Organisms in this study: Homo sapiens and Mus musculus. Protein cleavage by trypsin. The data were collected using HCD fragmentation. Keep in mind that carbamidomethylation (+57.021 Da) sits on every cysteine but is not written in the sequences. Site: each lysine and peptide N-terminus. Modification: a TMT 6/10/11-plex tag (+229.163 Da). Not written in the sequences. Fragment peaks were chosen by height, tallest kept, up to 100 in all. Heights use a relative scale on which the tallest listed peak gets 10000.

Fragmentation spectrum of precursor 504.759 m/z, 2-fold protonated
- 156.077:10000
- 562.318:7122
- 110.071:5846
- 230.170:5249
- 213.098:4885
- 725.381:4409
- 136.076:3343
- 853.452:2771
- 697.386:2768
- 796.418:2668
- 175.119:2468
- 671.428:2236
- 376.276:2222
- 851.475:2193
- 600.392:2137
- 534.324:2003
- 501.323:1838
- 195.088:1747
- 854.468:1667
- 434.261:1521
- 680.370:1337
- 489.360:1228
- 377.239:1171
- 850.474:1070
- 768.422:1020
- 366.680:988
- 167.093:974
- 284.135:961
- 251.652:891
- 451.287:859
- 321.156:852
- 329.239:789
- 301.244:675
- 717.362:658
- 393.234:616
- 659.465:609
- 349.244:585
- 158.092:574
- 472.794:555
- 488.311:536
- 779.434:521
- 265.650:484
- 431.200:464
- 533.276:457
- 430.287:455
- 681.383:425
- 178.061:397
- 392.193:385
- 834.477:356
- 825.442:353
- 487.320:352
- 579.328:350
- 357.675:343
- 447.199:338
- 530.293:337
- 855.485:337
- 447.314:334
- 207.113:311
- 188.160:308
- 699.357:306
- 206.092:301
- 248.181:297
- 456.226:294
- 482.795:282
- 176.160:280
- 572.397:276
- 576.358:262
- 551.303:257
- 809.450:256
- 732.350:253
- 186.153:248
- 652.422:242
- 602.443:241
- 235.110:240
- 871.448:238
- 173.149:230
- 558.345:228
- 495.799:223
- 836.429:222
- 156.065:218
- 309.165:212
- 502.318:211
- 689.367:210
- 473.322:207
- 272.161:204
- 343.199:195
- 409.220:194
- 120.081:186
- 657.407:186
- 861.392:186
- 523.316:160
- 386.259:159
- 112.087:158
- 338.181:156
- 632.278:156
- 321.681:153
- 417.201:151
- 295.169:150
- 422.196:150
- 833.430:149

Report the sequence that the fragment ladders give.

Precursor (2+) at m/z 504.759: neutral mass 1007.503 Da.

The y ladder begins at 19.018 (water plus a proton) and is read from the C-terminus:
y1 156.077: +137.059 = H
y2 213.098: +57.021 = G
y3 284.135: +71.037 = A
y4 447.199: +163.064 = Y
y6 632.278: +185.079 = a gap, perhaps A + N, or G + Q
Delta (MH+ - last y): 376.23 = F with the terminal +229.16

b series, read from the N-terminus, starting from a proton (1.007):
b1 377.239: +376.232 = F with the terminal +229.16
b2 434.261: +57.022 = G
b3 562.318: +128.057 = Q
b4 725.381: +163.063 = Y
b5 796.418: +71.037 = A
Whole peptide (MH+, less water) minus the last b ion: 194.08 = a gap, perhaps G + H

The peptide comes out as FGQYAGH, calculated mass 1007.503 Da.

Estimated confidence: fairly confident
Marked peaks: 156.08 [y1], 213.10 [y2], 284.14 [y3], 447.20 [y4], 632.28 [y6], 377.24 [b1], 434.26 [b2], 562.32 [b3], 725.38 [b4], 796.42 [b5], 195.09 [y2-H2O], 349.24 [a1], 534.32 [a3], 697.39 [a4], 768.42 [a5], 207.11 [internal YA-CO], 235.11 [internal YA], 110.07 [H immonium], 120.08 [F immonium], 136.08 [Y immonium], 230.17 [intact tag]